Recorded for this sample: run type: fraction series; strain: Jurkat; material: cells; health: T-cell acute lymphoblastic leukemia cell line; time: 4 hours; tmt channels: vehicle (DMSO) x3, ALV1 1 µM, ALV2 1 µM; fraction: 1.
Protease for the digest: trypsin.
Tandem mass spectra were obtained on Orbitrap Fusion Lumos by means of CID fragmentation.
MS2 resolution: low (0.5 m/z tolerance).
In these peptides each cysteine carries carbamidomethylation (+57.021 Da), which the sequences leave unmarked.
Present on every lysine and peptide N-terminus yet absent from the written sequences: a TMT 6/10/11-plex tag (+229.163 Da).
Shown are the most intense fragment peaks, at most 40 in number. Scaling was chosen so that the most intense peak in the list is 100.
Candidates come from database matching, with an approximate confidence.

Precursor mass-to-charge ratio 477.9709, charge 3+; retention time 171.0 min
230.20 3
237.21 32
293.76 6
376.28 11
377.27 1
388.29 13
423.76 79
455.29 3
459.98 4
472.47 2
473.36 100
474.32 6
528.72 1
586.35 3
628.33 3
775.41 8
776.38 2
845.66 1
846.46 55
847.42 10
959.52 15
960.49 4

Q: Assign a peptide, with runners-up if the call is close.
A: LAVDFALPK - 0.99

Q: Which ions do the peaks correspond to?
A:
m/z 473.36: y(2)
m/z 423.76: b(6)²⁺
m/z 846.46: b(6)
m/z 237.21: y(2)²⁺
m/z 959.52: b(7)
m/z 388.29: b(5)²⁺
m/z 376.28: y(1)
m/z 847.42: b(6) 13C
m/z 775.41: b(5)
m/z 293.76: y(3)²⁺
m/z 474.32: y(2) 13C
m/z 960.49: b(7) 13C
m/z 586.35: y(3)
m/z 455.29: y(2)-H2O
m/z 628.33: b(4)
m/z 776.38: b(5) 13C
m/z 377.27: y(1) 13C

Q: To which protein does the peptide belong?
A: Mesoderm induction early response protein 2 (MIER2, Q8N344), residues 470 to 478.